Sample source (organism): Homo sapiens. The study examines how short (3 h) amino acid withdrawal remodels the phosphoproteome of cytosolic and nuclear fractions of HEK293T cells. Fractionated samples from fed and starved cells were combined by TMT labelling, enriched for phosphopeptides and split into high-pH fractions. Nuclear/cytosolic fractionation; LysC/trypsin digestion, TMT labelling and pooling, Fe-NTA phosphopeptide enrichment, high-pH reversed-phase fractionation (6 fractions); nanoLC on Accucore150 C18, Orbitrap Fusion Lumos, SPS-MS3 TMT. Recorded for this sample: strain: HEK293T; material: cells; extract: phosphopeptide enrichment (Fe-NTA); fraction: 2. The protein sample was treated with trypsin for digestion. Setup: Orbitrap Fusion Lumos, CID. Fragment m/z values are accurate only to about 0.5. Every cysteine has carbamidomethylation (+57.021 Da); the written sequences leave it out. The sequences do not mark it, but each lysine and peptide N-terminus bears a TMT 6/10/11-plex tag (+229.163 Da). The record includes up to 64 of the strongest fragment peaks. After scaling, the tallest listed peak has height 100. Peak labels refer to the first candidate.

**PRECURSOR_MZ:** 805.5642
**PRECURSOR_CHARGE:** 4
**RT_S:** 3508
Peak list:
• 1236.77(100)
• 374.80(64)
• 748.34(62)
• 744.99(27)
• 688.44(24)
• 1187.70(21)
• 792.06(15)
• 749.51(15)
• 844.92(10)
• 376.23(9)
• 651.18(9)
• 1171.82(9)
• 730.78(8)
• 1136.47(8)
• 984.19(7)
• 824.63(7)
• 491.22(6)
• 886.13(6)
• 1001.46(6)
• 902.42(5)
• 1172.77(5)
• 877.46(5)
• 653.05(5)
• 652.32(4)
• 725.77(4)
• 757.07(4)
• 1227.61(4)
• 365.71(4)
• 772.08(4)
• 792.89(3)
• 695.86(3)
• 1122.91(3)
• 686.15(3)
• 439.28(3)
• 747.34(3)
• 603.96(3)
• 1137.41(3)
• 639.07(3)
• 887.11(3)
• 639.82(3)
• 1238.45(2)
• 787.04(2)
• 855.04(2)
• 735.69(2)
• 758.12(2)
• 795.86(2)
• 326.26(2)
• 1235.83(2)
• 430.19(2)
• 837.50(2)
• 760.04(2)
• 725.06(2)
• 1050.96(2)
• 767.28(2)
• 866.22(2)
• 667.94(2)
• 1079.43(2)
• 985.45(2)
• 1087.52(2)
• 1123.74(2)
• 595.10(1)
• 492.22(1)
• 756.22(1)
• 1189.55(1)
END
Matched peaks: 376.23 is y1; 491.22 is y2; 651.18 is y3; 326.26 is y3++; 748.34 is y4; 374.80 is y4++; 877.46 is y5; 439.28 is y5++; 688.44 is b9++; 744.99 is b10++; 844.92 is b12++; 902.42 is b13++; 1136.47 is b17++; 1171.82 is b18++; 1236.77 is b19++; 603.96 is b8-H3PO4++; 695.86 is b10-H3PO4++; 795.86 is b12-H3PO4++; 1001.46 is b15-H3PO4++; 1122.91 is b18-H3PO4++; 1187.70 is b19-H3PO4++; 492.22 is y2 isotope; 652.32 is y3 isotope; 749.51 is y4 isotope
Hits: {"DHFYS(+79.97)DDDAIEADS(+79.97)EGDAEPCDK": "98%"}
Mods: phosphorylation on S5 and phosphorylation on S14
Precursor mass error: -2.4 ppm
Protein match: RRP15-like protein (RRP15, Q9Y3B9)
Location: 54-76
Neutral mass: 3218.228 Da
Order taken from the database: D1-A9, E11-A12, S14-D17